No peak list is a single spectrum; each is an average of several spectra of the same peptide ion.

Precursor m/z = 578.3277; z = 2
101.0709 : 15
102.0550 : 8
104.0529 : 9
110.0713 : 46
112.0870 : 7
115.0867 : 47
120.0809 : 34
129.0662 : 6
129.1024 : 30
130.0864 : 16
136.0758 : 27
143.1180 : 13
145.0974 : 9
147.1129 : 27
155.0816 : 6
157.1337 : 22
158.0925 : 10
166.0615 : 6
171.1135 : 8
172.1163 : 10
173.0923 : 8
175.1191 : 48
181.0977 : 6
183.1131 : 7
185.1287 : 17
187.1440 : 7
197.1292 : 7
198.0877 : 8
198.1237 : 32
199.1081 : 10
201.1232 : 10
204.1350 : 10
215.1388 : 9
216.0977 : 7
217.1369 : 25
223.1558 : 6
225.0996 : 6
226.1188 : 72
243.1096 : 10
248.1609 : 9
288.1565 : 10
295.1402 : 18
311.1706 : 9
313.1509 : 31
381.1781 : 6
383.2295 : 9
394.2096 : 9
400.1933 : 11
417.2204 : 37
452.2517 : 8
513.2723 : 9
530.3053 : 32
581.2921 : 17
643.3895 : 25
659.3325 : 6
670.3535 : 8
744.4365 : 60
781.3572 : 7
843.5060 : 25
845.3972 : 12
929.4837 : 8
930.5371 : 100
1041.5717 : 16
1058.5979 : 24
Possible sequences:
#1 PQSVTLIGGGAR (confidence 99%)
Mods: none | Explained intensity: 59% | Bond coverage: 8 of 11 | From protein: Xylulose kinase (xylB, P09099) | Protein positions: 387-398 | Organism: Escherichia coli
Identified fragments:
Q immonium 101.0709
R-NH3 immonium 112.0870
internal GA 129.0662
internal IG-CO 143.1180
y1-NH3 158.0925
internal IG 171.1135
y1 175.1191
internal VT-H2O 183.1131
internal TL-CO 187.1440
internal TL-H2O 197.1292
internal QS-H2O 198.0877
a2 198.1237
internal VT 201.1232
internal TL 215.1388
internal QS 216.0977
b2 226.1188
internal GGGA 243.1096
internal SVT 288.1565
b3-H2O 295.1402
b3 313.1509
b4-H2O 394.2096
y5-NH3 400.1933
y5 417.2204
b5 513.2723
y6 530.3053
y7 643.3895
y8 744.4365
y9 843.5060
y10 930.5371
y11-NH3 1041.5717
y11 1058.5979

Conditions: The sample under study is from Escherichia coli. The experiment used HCD for fragmentation.